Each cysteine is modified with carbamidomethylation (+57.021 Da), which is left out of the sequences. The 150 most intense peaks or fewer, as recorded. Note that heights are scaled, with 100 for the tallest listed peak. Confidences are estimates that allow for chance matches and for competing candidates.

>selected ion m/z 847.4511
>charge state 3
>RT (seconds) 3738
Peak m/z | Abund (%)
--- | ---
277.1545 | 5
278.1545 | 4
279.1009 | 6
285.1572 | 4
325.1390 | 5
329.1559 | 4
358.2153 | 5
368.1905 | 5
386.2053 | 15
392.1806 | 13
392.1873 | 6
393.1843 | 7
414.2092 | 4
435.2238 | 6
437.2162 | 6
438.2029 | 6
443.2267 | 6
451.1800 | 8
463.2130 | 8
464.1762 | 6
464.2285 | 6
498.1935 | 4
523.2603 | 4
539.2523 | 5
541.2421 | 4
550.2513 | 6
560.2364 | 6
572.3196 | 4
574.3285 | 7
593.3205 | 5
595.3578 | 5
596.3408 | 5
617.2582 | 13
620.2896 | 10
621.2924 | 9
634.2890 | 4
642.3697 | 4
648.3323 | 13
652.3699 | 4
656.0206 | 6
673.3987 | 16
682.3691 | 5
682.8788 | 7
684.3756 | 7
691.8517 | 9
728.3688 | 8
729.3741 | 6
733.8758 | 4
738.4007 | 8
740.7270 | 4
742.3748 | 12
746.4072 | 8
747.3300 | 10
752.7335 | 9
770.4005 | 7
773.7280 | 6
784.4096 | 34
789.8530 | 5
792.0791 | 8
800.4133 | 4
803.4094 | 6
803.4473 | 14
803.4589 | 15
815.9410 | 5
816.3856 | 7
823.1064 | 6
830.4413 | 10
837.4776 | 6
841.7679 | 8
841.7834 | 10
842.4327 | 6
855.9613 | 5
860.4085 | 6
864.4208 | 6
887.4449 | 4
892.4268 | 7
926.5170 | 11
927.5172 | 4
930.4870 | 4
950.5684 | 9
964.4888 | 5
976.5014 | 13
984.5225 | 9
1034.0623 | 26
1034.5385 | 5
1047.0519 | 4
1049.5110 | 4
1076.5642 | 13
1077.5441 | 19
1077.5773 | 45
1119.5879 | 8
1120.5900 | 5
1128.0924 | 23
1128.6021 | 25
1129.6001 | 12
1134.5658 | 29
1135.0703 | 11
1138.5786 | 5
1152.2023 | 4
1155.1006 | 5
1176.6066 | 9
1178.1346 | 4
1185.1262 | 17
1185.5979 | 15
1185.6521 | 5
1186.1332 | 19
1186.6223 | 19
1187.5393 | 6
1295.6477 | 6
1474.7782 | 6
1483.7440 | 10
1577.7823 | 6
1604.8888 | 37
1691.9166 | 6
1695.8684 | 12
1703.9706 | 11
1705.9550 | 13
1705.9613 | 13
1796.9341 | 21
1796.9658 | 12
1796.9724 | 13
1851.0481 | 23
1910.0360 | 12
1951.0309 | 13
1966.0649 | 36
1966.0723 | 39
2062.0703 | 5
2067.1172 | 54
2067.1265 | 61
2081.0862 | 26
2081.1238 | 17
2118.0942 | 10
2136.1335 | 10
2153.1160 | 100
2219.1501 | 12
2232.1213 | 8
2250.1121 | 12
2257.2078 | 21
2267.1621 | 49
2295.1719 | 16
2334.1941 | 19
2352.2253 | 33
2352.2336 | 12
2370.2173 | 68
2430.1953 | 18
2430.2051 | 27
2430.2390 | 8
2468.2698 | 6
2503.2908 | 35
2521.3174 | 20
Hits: {"AVNTSTDFVIQLDNAIKNSYVVK isolated at M+1": "high, 90%"}
Modifications: none | Chemical formula: C113H183N29O37 | Calculated mass: 2538.3330 Da | Backbone bonds with an ion: 13 of 22 | Precursor neutral mass: 2539.331 Da (M+1 peak)
Assignments:
  285.16 b3
  368.19 b4-H2O
  386.21 b4
  451.18 internal STDF
  746.41 y13++
  837.48 y7
  950.57 y8
  964.49 b18-NH3++
  1034.06 y18++
  1077.58 y19++
  1119.59 y20-NH3++
  1128.09 y20++
  1128.60 y20++ M+1
  1138.58 b21-H2O++
  1176.61 b11
  1185.13 y21++
  1474.78 y13-NH3
  1604.89 y14
  1703.97 y15
  1851.05 y16
  1966.06 y17
  2067.12 y18
  2136.13 y19-H2O
  2352.23 y21-NH3
  2468.27 y22

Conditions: Sample source (organism): Chryseobacterium nematophagum. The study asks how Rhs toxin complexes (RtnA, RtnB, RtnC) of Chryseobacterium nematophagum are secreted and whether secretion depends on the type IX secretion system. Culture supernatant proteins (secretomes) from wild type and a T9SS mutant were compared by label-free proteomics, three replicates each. Sample details: material: culture supernatant (secreted proteins); genotype: wild type; time: overnight culture; extract: TCA precipitation. Proteolysis was carried out with trypsin. The instrument in this experiment was timsTOF HT.